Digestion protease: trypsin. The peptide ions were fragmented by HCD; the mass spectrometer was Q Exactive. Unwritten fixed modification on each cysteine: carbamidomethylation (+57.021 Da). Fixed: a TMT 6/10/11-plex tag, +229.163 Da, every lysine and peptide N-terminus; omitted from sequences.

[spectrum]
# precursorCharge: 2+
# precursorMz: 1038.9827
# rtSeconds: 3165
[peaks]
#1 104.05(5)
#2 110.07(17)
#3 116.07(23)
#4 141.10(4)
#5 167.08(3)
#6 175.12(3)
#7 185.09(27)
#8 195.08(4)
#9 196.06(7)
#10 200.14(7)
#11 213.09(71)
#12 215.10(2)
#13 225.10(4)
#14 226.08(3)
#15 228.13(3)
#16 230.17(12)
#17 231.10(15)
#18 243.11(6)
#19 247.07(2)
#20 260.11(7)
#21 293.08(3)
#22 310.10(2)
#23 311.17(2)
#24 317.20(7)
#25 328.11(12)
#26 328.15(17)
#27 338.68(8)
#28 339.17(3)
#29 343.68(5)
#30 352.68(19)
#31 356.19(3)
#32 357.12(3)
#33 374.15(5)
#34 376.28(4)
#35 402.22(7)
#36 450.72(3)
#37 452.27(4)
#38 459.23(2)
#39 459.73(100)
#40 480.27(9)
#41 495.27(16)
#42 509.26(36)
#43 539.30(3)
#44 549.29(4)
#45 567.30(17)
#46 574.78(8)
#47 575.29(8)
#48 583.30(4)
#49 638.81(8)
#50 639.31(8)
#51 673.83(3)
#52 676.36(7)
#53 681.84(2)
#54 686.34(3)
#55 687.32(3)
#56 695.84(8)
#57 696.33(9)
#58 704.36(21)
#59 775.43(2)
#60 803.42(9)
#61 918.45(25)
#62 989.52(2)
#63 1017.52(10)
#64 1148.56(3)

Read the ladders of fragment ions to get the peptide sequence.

The precursor ion (m/z 1038.9827, charge 2+) has a neutral mass of 2075.951 Da.

Beginning at water plus a proton (19.018), read the y ions from the C-terminus:
y1 116.07: +97.05 = P
y2 231.10: +115.03 = D
y3 328.15: +97.05 = P
Step from the final y ion to the whole peptide (MH+): 1748.81 = a gap, not read here

Reading from the N-terminal end, the b series starts at a proton (1.007):
b1 317.20: +316.19 = S with the terminal +229.16
b2 480.27: +163.07 = Y
b3 567.30: +87.03 = S
b4 704.36: +137.06 = H
b5 803.42: +99.06 = V
b6 918.45: +115.03 = D
b7 1017.52: +99.07 = V
b8 1148.56: +131.04 = M

Between the cleavages of b 1148.56 and y 328.15, by the precursor mass: 601.26 = a gap, not read here

These singly charged ions give only part of the sequence: SYSHVDVM[601.26]PDP.

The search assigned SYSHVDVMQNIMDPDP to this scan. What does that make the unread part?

QNIMD accounts for the 601.26 gap (calc. 601.253).
Its calculated mass is 2075.950 Da, and the precursor gives 2075.951.

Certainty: 99%
Assigned peaks:
immonium M: 104.05
immonium H: 110.07
y1: 116.07
int NI-CO: 200.14
y2-H2O: 213.09
int VD: 215.10
int SH: 225.10
int NI: 228.13
cleaved tag: 230.17
y2: 231.10
int QN: 243.11
int MD: 247.07
int MQ: 260.11
b1: 317.20
int DPD: 328.11
y3: 328.15
int QNI: 356.19
int MQN: 374.15
a2: 452.27
b2: 480.27
a3: 539.30
b3-H2O: 549.29
b3: 567.30
b8^2+: 574.78
b8^2+ M+1: 575.29
b9^2+: 638.81
b9^2+ M+1: 639.31
a4: 676.36
b4-H2O: 686.34
b10-NH3^2+: 687.32
b10^2+: 695.84
b10^2+ M+1: 696.33
b4: 704.36
a5: 775.43
b5: 803.42
b6: 918.45
a7: 989.52
b7: 1017.52
b8: 1148.56